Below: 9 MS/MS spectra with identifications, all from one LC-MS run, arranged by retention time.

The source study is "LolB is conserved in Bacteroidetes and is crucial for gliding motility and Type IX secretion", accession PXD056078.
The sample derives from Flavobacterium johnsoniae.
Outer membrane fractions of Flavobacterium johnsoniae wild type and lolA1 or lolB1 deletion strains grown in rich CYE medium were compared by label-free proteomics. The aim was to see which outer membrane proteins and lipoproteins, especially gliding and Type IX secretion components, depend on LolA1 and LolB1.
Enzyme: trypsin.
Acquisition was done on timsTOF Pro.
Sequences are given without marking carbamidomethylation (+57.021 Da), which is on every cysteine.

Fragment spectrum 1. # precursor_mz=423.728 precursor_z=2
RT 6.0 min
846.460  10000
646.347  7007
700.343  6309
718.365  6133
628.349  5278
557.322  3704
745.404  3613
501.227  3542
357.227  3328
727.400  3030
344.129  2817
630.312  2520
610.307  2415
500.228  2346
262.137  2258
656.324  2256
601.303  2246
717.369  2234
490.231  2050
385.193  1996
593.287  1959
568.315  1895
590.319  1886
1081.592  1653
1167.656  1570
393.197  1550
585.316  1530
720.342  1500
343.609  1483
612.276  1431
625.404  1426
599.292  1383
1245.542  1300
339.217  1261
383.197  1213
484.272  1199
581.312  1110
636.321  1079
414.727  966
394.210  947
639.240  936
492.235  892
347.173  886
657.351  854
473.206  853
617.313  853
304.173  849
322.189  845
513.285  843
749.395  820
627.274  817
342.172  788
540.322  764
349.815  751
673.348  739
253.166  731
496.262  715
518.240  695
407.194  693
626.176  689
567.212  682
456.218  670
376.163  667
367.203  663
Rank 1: TVRPMDK (95%)
Calculated mass: 845.4429 Da; Stretches of unproven order: P4-M5
Ions assigned:
846.460  10000 "unassigned"
646.347  7007 "y5"
700.343  6309 "b6"
718.365  6133 "unassigned"
628.349  5278 "unassigned"
557.322  3704 "a5"
745.404  3613 "y6"
501.227  3542 "unassigned"
357.227  3328 "b3"
727.400  3030 "y6-18"
344.129  2817 "PMD internal"
630.312  2520 "unassigned"
610.307  2415 "unassigned"
500.228  2346 "RPMD internal"
262.137  2258 "y2"
656.324  2256 "unassigned"
601.303  2246 "unassigned"
717.369  2234 "unassigned"
490.231  2050 "y4"
385.193  1996 "unassigned"
593.287  1959 "unassigned"
568.315  1895 "unassigned"
590.319  1886 "unassigned"
1081.592  1653 "unassigned"
1167.656  1570 "unassigned"
393.197  1550 "unassigned"
585.316  1530 "b5"
720.342  1500 "unassigned"
343.609  1483 "unassigned"
612.276  1431 "unassigned"
625.404  1426 "unassigned"
599.292  1383 "unassigned"
1245.542  1300 "unassigned"
339.217  1261 "b3-18"
383.197  1213 "unassigned"
484.272  1199 "VRPM internal"
581.312  1110 "unassigned"
636.321  1079 "unassigned"
414.727  966 "precursor-18(2+)"
394.210  947 "unassigned"
639.240  936 "unassigned"
492.235  892 "unassigned"
347.173  886 "unassigned"
657.351  854 "unassigned"
473.206  853 "y4-17"
617.313  853 "unassigned"
304.173  849 "unassigned"
322.189  845 "unassigned"
513.285  843 "unassigned"
749.395  820 "unassigned"
627.274  817 "unassigned"
342.172  788 "unassigned"
540.322  764 "unassigned"
349.815  751 "unassigned"
673.348  739 "unassigned"
253.166  731 "unassigned"
496.262  715 "unassigned"
518.240  695 "unassigned"
407.194  693 "unassigned"
626.176  689 "unassigned"
567.212  682 "unassigned"
456.218  670 "unassigned"
376.163  667 "unassigned"
367.203  663 "unassigned"

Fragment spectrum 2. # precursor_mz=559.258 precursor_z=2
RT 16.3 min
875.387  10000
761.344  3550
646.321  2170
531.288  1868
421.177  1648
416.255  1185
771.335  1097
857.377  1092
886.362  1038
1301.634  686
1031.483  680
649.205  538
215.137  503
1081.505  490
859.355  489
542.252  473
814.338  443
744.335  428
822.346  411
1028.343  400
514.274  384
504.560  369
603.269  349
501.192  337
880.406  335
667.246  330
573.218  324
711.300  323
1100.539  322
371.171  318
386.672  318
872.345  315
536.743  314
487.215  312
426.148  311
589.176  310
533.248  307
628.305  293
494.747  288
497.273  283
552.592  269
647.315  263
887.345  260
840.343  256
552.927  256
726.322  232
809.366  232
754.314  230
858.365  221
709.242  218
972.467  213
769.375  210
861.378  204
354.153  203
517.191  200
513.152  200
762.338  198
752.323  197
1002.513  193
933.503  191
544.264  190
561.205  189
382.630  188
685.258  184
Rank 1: EINDDDLQR (99%)
Calculated mass: 1116.5047 Da; Source protein: Topoisomerase-4 subunit A (SAMN05444388_105220, A0A1M5P390); Stretches of unproven order: L7-R9
Ions assigned:
875.387  10000 "y7"
761.344  3550 "y6"
646.321  2170 "y5"
531.288  1868 "y4"
421.177  1648 "unassigned"
416.255  1185 "y3"
771.335  1097 "unassigned"
857.377  1092 "y7-18"
886.362  1038 "unassigned"
1301.634  686 "unassigned"
1031.483  680 "unassigned"
649.205  538 "unassigned"
215.137  503 "a2"
1081.505  490 "unassigned"
859.355  489 "unassigned"
542.252  473 "unassigned"
814.338  443 "unassigned"
744.335  428 "unassigned"
822.346  411 "unassigned"
1028.343  400 "unassigned"
514.274  384 "unassigned"
504.560  369 "unassigned"
603.269  349 "unassigned"
501.192  337 "unassigned"
880.406  335 "unassigned"
667.246  330 "unassigned"
573.218  324 "unassigned"
711.300  323 "unassigned"
1100.539  322 "unassigned"
371.171  318 "unassigned"
386.672  318 "unassigned"
872.345  315 "unassigned"
536.743  314 "unassigned"
487.215  312 "unassigned"
426.148  311 "unassigned"
589.176  310 "unassigned"
533.248  307 "unassigned"
628.305  293 "y5-18"
494.747  288 "y8(2+)"
497.273  283 "unassigned"
552.592  269 "unassigned"
647.315  263 "unassigned"
887.345  260 "unassigned"
840.343  256 "unassigned"
552.927  256 "unassigned"
726.322  232 "unassigned"
809.366  232 "unassigned"
754.314  230 "unassigned"
858.365  221 "y7-17"
709.242  218 "unassigned"
972.467  213 "unassigned"
769.375  210 "unassigned"
861.378  204 "unassigned"
354.153  203 "unassigned"
517.191  200 "unassigned"
513.152  200 "unassigned"
762.338  198 "unassigned"
752.323  197 "unassigned"
1002.513  193 "unassigned"
933.503  191 "unassigned"
544.264  190 "unassigned"
561.205  189 "unassigned"
382.630  188 "unassigned"
685.258  184 "unassigned"

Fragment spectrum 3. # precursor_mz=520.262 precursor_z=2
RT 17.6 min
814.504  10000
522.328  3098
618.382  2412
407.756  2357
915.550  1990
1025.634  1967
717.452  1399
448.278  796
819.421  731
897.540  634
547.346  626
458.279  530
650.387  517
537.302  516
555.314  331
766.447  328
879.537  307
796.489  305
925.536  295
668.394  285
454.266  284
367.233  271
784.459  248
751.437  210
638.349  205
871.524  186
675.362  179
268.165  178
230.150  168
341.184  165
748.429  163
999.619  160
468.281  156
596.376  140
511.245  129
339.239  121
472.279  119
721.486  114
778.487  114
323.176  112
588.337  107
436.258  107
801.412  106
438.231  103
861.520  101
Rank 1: GYGSSIDNVK (90%)
Calculated mass: 1038.4982 Da; Stretches of unproven order: G1-Y2, G3-S4, I6-K10
Ions assigned:
814.504  10000 "unassigned"
522.328  3098 "unassigned"
618.382  2412 "unassigned"
407.756  2357 "unassigned"
915.550  1990 "unassigned"
1025.634  1967 "unassigned"
717.452  1399 "unassigned"
448.278  796 "unassigned"
819.421  731 "y8"
897.540  634 "unassigned"
547.346  626 "unassigned"
458.279  530 "unassigned"
650.387  517 "unassigned"
537.302  516 "unassigned"
555.314  331 "unassigned"
766.447  328 "unassigned"
879.537  307 "unassigned"
796.489  305 "unassigned"
925.536  295 "unassigned"
668.394  285 "unassigned"
454.266  284 "unassigned"
367.233  271 "unassigned"
784.459  248 "unassigned"
751.437  210 "unassigned"
638.349  205 "unassigned"
871.524  186 "unassigned"
675.362  179 "y6"
268.165  178 "unassigned"
230.150  168 "unassigned"
341.184  165 "unassigned"
748.429  163 "unassigned"
999.619  160 "unassigned"
468.281  156 "unassigned"
596.376  140 "unassigned"
511.245  129 "precursor-18(2+)"
339.239  121 "unassigned"
472.279  119 "unassigned"
721.486  114 "unassigned"
778.487  114 "unassigned"
323.176  112 "unassigned"
588.337  107 "y5"
436.258  107 "unassigned"
801.412  106 "y8-18"
438.231  103 "unassigned"
861.520  101 "unassigned"

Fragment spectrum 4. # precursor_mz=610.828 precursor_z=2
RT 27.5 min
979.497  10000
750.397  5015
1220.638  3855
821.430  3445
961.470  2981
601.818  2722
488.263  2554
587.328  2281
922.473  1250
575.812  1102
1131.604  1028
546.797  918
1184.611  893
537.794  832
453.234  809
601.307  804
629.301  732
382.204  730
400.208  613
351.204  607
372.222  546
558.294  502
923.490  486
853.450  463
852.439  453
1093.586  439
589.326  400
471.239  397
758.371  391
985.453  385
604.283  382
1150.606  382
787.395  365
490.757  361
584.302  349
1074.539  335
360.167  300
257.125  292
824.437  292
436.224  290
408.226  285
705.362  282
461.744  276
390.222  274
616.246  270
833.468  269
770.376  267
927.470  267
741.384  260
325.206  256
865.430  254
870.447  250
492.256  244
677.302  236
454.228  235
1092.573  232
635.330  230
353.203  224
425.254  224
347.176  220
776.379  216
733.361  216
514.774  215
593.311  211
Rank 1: AGLGTAYVHGFK (99%)
Calculated mass: 1219.6350 Da; Source protein: Dolichol-phosphate mannosyltransferase (SAMN05444388_11176, A0A1M5TCZ8); Stretches of unproven order: A1-G2
Ions assigned:
979.497  10000 "y9"
750.397  5015 "y6"
1220.638  3855 "precursor"
821.430  3445 "y7"
961.470  2981 "unassigned"
601.818  2722 "precursor-18(2+)"
488.263  2554 "y4"
587.328  2281 "y5"
922.473  1250 "y8"
575.812  1102 "unassigned"
1131.604  1028 "y11-18"
546.797  918 "y10(2+)"
1184.611  893 "unassigned"
537.794  832 "y10-18(2+)"
453.234  809 "y8-17(2+)"
601.307  804 "unassigned"
629.301  732 "unassigned"
382.204  730 "b5-18"
400.208  613 "unassigned"
351.204  607 "y3"
372.222  546 "unassigned"
558.294  502 "unassigned"
923.490  486 "unassigned"
853.450  463 "b9-18 isotope"
852.439  453 "b9-18"
1093.586  439 "unassigned"
589.326  400 "unassigned"
471.239  397 "y4-17"
758.371  391 "unassigned"
985.453  385 "unassigned"
604.283  382 "unassigned"
1150.606  382 "unassigned"
787.395  365 "unassigned"
490.757  361 "unassigned"
584.302  349 "unassigned"
1074.539  335 "b11"
360.167  300 "unassigned"
257.125  292 "unassigned"
824.437  292 "unassigned"
436.224  290 "unassigned"
408.226  285 "unassigned"
705.362  282 "unassigned"
461.744  276 "y8(2+)"
390.222  274 "unassigned"
616.246  270 "unassigned"
833.468  269 "unassigned"
770.376  267 "unassigned"
927.470  267 "b10"
741.384  260 "unassigned"
325.206  256 "unassigned"
865.430  254 "unassigned"
870.447  250 "b9"
492.256  244 "unassigned"
677.302  236 "unassigned"
454.228  235 "unassigned"
1092.573  232 "y10"
635.330  230 "unassigned"
353.203  224 "unassigned"
425.254  224 "unassigned"
347.176  220 "unassigned"
776.379  216 "unassigned"
733.361  216 "y6-17"
514.774  215 "unassigned"
593.311  211 "unassigned"

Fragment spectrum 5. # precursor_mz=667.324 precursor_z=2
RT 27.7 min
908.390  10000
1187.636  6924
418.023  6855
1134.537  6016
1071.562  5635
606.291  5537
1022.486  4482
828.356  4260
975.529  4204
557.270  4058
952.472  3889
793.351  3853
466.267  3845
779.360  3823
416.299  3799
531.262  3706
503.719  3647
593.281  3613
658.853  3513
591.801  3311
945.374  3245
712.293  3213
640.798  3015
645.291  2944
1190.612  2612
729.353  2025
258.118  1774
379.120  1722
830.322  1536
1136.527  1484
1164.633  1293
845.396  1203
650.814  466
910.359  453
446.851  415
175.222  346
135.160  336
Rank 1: AQLLDNM[Oxidation]DLER (90%)
Calculated mass: 1332.6344 Da; Source protein: Elongation factor 4 (lepA, A5FLU8); Stretches of unproven order: A1-Q2, N6-R11
Ions assigned:
908.390  10000 "y7"
1187.636  6924 "unassigned"
418.023  6855 "unassigned"
1134.537  6016 "y9"
1071.562  5635 "unassigned"
606.291  5537 "unassigned"
1022.486  4482 "unassigned"
828.356  4260 "unassigned"
975.529  4204 "unassigned"
557.270  4058 "unassigned"
952.472  3889 "unassigned"
793.351  3853 "y6"
466.267  3845 "unassigned"
779.360  3823 "unassigned"
416.299  3799 "unassigned"
531.262  3706 "unassigned"
503.719  3647 "unassigned"
593.281  3613 "unassigned"
658.853  3513 "unassigned"
591.801  3311 "unassigned"
945.374  3245 "unassigned"
712.293  3213 "unassigned"
640.798  3015 "unassigned"
645.291  2944 "unassigned"
1190.612  2612 "unassigned"
729.353  2025 "y6-64"
258.118  1774 "unassigned"
379.120  1722 "unassigned"
830.322  1536 "unassigned"
1136.527  1484 "unassigned"
1164.633  1293 "unassigned"
845.396  1203 "unassigned"
650.814  466 "unassigned"
910.359  453 "unassigned"
446.851  415 "unassigned"
175.222  346 "unassigned"
135.160  336 "unassigned"

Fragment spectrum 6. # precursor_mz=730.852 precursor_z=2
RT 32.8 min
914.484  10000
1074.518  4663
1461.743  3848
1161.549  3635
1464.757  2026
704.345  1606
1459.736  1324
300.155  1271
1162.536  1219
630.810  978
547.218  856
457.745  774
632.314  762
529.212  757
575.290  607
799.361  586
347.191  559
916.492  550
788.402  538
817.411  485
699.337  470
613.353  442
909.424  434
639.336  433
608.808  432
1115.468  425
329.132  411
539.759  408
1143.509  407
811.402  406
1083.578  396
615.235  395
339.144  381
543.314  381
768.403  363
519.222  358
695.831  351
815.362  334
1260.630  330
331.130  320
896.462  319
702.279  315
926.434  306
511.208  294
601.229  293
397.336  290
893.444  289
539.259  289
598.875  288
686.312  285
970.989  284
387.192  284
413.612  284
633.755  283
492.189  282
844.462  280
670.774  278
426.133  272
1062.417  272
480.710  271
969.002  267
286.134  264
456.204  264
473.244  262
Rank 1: AEVSCPIEDLAEK (99%)
Calculated mass: 1459.6865 Da; Stretches of unproven order: A1-E2, P6-I7, E8-L10, A11-K13
Ions assigned:
914.484  10000 "y8"
1074.518  4663 "y9"
1461.743  3848 "unassigned"
1161.549  3635 "y10"
1464.757  2026 "unassigned"
704.345  1606 "y6"
1459.736  1324 "unassigned"
300.155  1271 "b3"
1162.536  1219 "unassigned"
630.810  978 "y11(2+)"
547.218  856 "b5"
457.745  774 "y8(2+)"
632.314  762 "unassigned"
529.212  757 "b5-18"
575.290  607 "unassigned"
799.361  586 "unassigned"
347.191  559 "y3"
916.492  550 "unassigned"
788.402  538 "unassigned"
817.411  485 "unassigned"
699.337  470 "unassigned"
613.353  442 "unassigned"
909.424  434 "unassigned"
639.336  433 "PIEDLA internal"
608.808  432 "unassigned"
1115.468  425 "unassigned"
329.132  411 "unassigned"
539.759  408 "unassigned"
1143.509  407 "unassigned"
811.402  406 "unassigned"
1083.578  396 "unassigned"
615.235  395 "unassigned"
339.144  381 "unassigned"
543.314  381 "unassigned"
768.403  363 "unassigned"
519.222  358 "a5"
695.831  351 "unassigned"
815.362  334 "unassigned"
1260.630  330 "unassigned"
331.130  320 "unassigned"
896.462  319 "unassigned"
702.279  315 "unassigned"
926.434  306 "unassigned"
511.208  294 "unassigned"
601.229  293 "unassigned"
397.336  290 "unassigned"
893.444  289 "unassigned"
539.259  289 "unassigned"
598.875  288 "unassigned"
686.312  285 "unassigned"
970.989  284 "unassigned"
387.192  284 "b4"
413.612  284 "unassigned"
633.755  283 "unassigned"
492.189  282 "unassigned"
844.462  280 "unassigned"
670.774  278 "unassigned"
426.133  272 "unassigned"
1062.417  272 "unassigned"
480.710  271 "unassigned"
969.002  267 "unassigned"
286.134  264 "unassigned"
456.204  264 "unassigned"
473.244  262 "unassigned"

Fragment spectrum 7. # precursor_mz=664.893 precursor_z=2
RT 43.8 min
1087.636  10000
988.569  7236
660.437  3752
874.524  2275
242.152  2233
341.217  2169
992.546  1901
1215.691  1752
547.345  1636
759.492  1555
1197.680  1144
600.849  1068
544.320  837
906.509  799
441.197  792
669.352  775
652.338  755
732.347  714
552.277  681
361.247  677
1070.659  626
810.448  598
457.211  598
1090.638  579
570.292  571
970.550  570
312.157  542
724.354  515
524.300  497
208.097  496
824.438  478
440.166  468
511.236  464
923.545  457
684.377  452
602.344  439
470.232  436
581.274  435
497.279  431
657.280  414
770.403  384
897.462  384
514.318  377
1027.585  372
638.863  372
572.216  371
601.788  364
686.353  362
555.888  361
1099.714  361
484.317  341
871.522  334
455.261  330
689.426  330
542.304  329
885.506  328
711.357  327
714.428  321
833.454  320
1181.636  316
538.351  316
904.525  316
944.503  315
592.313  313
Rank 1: LQVNDVLSVTIK (99%)
Calculated mass: 1327.7711 Da; Source protein: Wza (wza, A5FN23); Stretches of unproven order: S8-V9, T10-K12
Ions assigned:
1087.636  10000 "y10"
988.569  7236 "y9"
660.437  3752 "y6"
874.524  2275 "y8"
242.152  2233 "b2"
341.217  2169 "b3"
992.546  1901 "unassigned"
1215.691  1752 "y11"
547.345  1636 "y5"
759.492  1555 "y7"
1197.680  1144 "y11-18"
600.849  1068 "unassigned"
544.320  837 "y10(2+)"
906.509  799 "unassigned"
441.197  792 "unassigned"
669.352  775 "b6"
652.338  755 "b6-17"
732.347  714 "unassigned"
552.277  681 "b5-18"
361.247  677 "y3"
1070.659  626 "unassigned"
810.448  598 "unassigned"
457.211  598 "unassigned"
1090.638  579 "unassigned"
570.292  571 "b5"
970.550  570 "y9-18"
312.157  542 "unassigned"
724.354  515 "unassigned"
524.300  497 "unassigned"
208.097  496 "unassigned"
824.438  478 "unassigned"
440.166  468 "unassigned"
511.236  464 "unassigned"
923.545  457 "unassigned"
684.377  452 "unassigned"
602.344  439 "unassigned"
470.232  436 "unassigned"
581.274  435 "unassigned"
497.279  431 "unassigned"
657.280  414 "unassigned"
770.403  384 "unassigned"
897.462  384 "unassigned"
514.318  377 "unassigned"
1027.585  372 "unassigned"
638.863  372 "unassigned"
572.216  371 "unassigned"
601.788  364 "unassigned"
686.353  362 "unassigned"
555.888  361 "unassigned"
1099.714  361 "unassigned"
484.317  341 "unassigned"
871.522  334 "unassigned"
455.261  330 "b4"
689.426  330 "unassigned"
542.304  329 "unassigned"
885.506  328 "unassigned"
711.357  327 "unassigned"
714.428  321 "unassigned"
833.454  320 "unassigned"
1181.636  316 "unassigned"
538.351  316 "unassigned"
904.525  316 "unassigned"
944.503  315 "unassigned"
592.313  313 "unassigned"

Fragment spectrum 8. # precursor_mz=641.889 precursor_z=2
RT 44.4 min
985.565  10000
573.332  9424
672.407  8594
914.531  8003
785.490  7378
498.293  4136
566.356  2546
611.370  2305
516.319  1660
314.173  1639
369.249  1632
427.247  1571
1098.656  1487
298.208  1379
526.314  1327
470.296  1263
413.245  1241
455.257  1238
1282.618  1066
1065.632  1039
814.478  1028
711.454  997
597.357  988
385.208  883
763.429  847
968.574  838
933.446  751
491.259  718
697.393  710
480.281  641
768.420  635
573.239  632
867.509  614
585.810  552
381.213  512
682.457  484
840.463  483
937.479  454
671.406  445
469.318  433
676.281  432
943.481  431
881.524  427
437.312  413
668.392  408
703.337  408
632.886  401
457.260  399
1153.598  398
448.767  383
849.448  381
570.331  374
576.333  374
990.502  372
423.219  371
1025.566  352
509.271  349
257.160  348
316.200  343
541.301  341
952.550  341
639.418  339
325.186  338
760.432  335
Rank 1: ALIAELVGGQIAK (99%)
Calculated mass: 1281.7656 Da; Stretches of unproven order: A1-L2, G9-Q10, A12-K13
Ions assigned:
985.565  10000 "y10"
573.332  9424 "y6"
672.407  8594 "y7"
914.531  8003 "y9"
785.490  7378 "y8"
498.293  4136 "b5"
566.356  2546 "unassigned"
611.370  2305 "b6"
516.319  1660 "y5"
314.173  1639 "IAE internal"
369.249  1632 "b4"
427.247  1571 "unassigned"
1098.656  1487 "y11"
298.208  1379 "b3"
526.314  1327 "unassigned"
470.296  1263 "a5"
413.245  1241 "unassigned"
455.257  1238 "unassigned"
1282.618  1066 "unassigned"
1065.632  1039 "b11"
814.478  1028 "unassigned"
711.454  997 "unassigned"
597.357  988 "y12-18(2+)"
385.208  883 "unassigned"
763.429  847 "unassigned"
968.574  838 "unassigned"
933.446  751 "unassigned"
491.259  718 "unassigned"
697.393  710 "unassigned"
480.281  641 "b5-18"
768.420  635 "unassigned"
573.239  632 "unassigned"
867.509  614 "unassigned"
585.810  552 "unassigned"
381.213  512 "unassigned"
682.457  484 "unassigned"
840.463  483 "unassigned"
937.479  454 "unassigned"
671.406  445 "unassigned"
469.318  433 "unassigned"
676.281  432 "unassigned"
943.481  431 "unassigned"
881.524  427 "unassigned"
437.312  413 "unassigned"
668.392  408 "unassigned"
703.337  408 "unassigned"
632.886  401 "precursor-18(2+)"
457.260  399 "unassigned"
1153.598  398 "unassigned"
448.767  383 "y9-18(2+)"
849.448  381 "unassigned"
570.331  374 "unassigned"
576.333  374 "unassigned"
990.502  372 "unassigned"
423.219  371 "unassigned"
1025.566  352 "unassigned"
509.271  349 "unassigned"
257.160  348 "unassigned"
316.200  343 "unassigned"
541.301  341 "unassigned"
952.550  341 "b10"
639.418  339 "unassigned"
325.186  338 "unassigned"
760.432  335 "unassigned"

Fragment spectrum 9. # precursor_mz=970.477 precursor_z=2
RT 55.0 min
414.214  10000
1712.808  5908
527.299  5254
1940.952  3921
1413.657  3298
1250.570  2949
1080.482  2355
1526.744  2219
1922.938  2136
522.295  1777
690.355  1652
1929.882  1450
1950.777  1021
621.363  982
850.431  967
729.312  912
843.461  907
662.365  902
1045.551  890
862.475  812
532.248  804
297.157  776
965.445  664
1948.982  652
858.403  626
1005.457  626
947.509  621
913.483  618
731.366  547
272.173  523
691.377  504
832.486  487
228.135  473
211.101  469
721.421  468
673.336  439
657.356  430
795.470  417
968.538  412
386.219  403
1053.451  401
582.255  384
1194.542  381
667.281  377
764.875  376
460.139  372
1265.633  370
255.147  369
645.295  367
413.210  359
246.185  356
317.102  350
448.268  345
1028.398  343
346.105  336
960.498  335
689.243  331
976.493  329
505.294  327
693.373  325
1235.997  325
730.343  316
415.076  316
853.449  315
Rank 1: NLWIYGLDDNDVFEVK (99%)
Calculated mass: 1938.9363 Da; Source protein: Metallophosphoesterase (BKM63_00680, A0A1J7CVX2); Stretches of unproven order: N1-L2, G6-L7, N10-D11, F13-E14, V15-K16
Ions assigned:
414.214  10000 "b3"
1712.808  5908 "y14"
527.299  5254 "b4"
1940.952  3921 "unassigned"
1413.657  3298 "y12"
1250.570  2949 "y11"
1080.482  2355 "y9"
1526.744  2219 "y13"
1922.938  2136 "unassigned"
522.295  1777 "y4"
690.355  1652 "b5"
1929.882  1450 "unassigned"
1950.777  1021 "unassigned"
621.363  982 "y5"
850.431  967 "y7"
729.312  912 "unassigned"
843.461  907 "unassigned"
662.365  902 "a5"
1045.551  890 "unassigned"
862.475  812 "unassigned"
532.248  804 "unassigned"
297.157  776 "unassigned"
965.445  664 "y8"
1948.982  652 "unassigned"
858.403  626 "unassigned"
1005.457  626 "unassigned"
947.509  621 "unassigned"
913.483  618 "unassigned"
731.366  547 "unassigned"
272.173  523 "unassigned"
691.377  504 "unassigned"
832.486  487 "unassigned"
228.135  473 "b2"
211.101  469 "unassigned"
721.421  468 "unassigned"
673.336  439 "b5-17"
657.356  430 "unassigned"
795.470  417 "unassigned"
968.538  412 "unassigned"
386.219  403 "a3"
1053.451  401 "unassigned"
582.255  384 "unassigned"
1194.542  381 "unassigned"
667.281  377 "unassigned"
764.875  376 "unassigned"
460.139  372 "unassigned"
1265.633  370 "unassigned"
255.147  369 "unassigned"
645.295  367 "unassigned"
413.210  359 "unassigned"
246.185  356 "y2"
317.102  350 "unassigned"
448.268  345 "unassigned"
1028.398  343 "unassigned"
346.105  336 "unassigned"
960.498  335 "unassigned"
689.243  331 "unassigned"
976.493  329 "unassigned"
505.294  327 "unassigned"
693.373  325 "unassigned"
1235.997  325 "unassigned"
730.343  316 "b6-17"
415.076  316 "unassigned"
853.449  315 "unassigned"